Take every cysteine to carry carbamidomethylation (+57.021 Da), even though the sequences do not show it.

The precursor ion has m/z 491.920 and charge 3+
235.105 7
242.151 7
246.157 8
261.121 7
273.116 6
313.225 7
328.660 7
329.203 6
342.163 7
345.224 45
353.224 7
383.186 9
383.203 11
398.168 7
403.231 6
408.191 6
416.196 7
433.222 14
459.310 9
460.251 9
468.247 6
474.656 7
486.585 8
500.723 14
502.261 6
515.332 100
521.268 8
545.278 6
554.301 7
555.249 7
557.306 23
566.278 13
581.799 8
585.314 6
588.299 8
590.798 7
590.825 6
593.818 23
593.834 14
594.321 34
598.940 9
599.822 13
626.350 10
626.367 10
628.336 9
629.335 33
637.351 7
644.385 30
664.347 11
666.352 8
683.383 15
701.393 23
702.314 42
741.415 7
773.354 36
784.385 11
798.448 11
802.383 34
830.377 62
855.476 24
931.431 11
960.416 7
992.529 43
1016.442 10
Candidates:
  FERPGDAGEGLVAR - very high, 99%
Mods: none
Formula: C63H100N20O21
Theoretical neutral mass: 1472.7372 Da
Share of listed intensity explained: 48%
Bond coverage: 8 of 13
Organism: Caulobacter vibrioides
Observed mass: 1472.738 Da
Residues whose order the peaks leave open: F1-R3, P4-D6, A13-R14
What each peak is:
235.105 7 none
242.151 7 none
246.157 8 y2+
261.121 7 none
273.116 6 none
313.225 7 none
328.660 7 none
329.203 6 none
342.163 7 none
345.224 45 y3+
353.224 7 none
383.186 9 none
383.203 11 int(ERP)
398.168 7 int(PGDAG)
403.231 6 none
408.191 6 none
416.196 7 b3-NH3+
433.222 14 b3+
459.310 9 none
460.251 9 none
468.247 6 none
474.656 7 none
486.585 8 none
500.723 14 none
502.261 6 none
515.332 100 y5+
521.268 8 y11++
545.278 6 none
554.301 7 none
555.249 7 none
557.306 23 none
566.278 13 none
581.799 8 none
585.314 6 none
588.299 8 none
590.798 7 y12-NH3++
590.825 6 none
593.818 23 none
593.834 14 none
594.321 34 none
598.940 9 none
599.822 13 none
626.350 10 none
626.367 10 y6-H2O+
628.336 9 none
629.335 33 none
637.351 7 none
644.385 30 y6+
664.347 11 none
666.352 8 none
683.383 15 y7-H2O+
701.393 23 y7+
702.314 42 b6+
741.415 7 none
773.354 36 b7+
784.385 11 none
798.448 11 none
802.383 34 a8+
830.377 62 b8+
855.476 24 none
931.431 11 none
960.416 7 none
992.529 43 none
1016.442 10 b10+

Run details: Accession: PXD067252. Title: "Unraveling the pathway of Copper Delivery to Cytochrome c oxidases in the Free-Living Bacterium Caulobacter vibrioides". Derived from Caulobacter vibrioides NA1000. Sample conditions: strain: NA1000; material: whole cells. The digesting enzyme was trypsin. Acquisition instrument: timsTOF Pro.